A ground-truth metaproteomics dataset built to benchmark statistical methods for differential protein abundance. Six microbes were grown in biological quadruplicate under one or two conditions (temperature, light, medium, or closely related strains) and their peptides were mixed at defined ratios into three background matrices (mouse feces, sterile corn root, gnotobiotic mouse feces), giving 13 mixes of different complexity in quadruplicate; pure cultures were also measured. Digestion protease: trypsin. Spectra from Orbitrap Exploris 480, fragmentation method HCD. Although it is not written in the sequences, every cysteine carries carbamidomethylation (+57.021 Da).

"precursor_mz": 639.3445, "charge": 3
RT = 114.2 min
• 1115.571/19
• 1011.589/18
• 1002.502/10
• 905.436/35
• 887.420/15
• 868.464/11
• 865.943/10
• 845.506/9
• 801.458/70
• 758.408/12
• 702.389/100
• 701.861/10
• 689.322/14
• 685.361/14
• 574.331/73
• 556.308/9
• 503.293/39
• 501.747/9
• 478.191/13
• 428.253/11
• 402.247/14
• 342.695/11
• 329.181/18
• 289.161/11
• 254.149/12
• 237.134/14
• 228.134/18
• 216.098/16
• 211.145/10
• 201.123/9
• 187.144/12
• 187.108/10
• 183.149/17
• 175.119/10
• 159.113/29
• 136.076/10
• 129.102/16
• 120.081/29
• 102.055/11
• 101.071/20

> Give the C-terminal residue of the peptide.
Arginine, written R.

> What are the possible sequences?
ASLGVQSFDPIVQATINR, 99%

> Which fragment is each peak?
101.071: imm Q
120.081: imm F
175.119: y1
183.149: internal PI-CO
201.123: internal SL
211.145: internal PI
216.098: internal QS
228.134: internal VQ
254.149: b3-H2O
289.161: y2
329.181: b4
342.695: y6-H2O++
402.247: y3
428.253: b5
478.191: internal QSFD
503.293: y4
556.308: b6
574.331: y5
685.361: y6-NH3
702.389: y6
801.458: y7
887.420: b9-H2O
905.436: b9
1011.589: y9
1115.571: b11